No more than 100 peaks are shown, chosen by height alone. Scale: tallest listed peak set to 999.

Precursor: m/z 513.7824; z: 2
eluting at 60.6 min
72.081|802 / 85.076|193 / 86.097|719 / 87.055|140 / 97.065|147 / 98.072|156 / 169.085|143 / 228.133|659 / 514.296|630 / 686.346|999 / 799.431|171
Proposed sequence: VQLPEEVGR 0.90
Formula: C44H75N13O15
Matched intensity: 70%
Cleavages seen: 2 of 8
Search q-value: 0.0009
From protein: Peptidase M11 gametolysin domain-containing protein (CHLRE_03g170850v5, A0A2K3DX32)
Species: Chlamydomonas reinhardtii
Order not fixed by the main ion series: V1-Q2, P4-R9
Annotated peaks: imm. V (72.081); imm. L/I (86.097); b2 (228.133); y6 (686.346); y7 (799.431)

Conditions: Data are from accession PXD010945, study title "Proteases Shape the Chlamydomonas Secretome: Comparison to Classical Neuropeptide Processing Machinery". Sample from Chlamydomonas reinhardtii. Soluble secretome of mating Chlamydomonas reinhardtii gametes (plus and minus mixed) was analysed to find proteases and cleaved extracellular matrix proteins such as pherophorins. Proteins were fractionated by SDS-PAGE gel slices and identified by LC-MS/MS. Runs are replicate secretome preparations without a comparison between conditions. Conditions of this sample: material: soluble secretome of mating gametes; extract: SDS-PAGE gel slice, tryptic digest. Digested with trypsin. Mass spectrometer used: Orbitrap Fusion.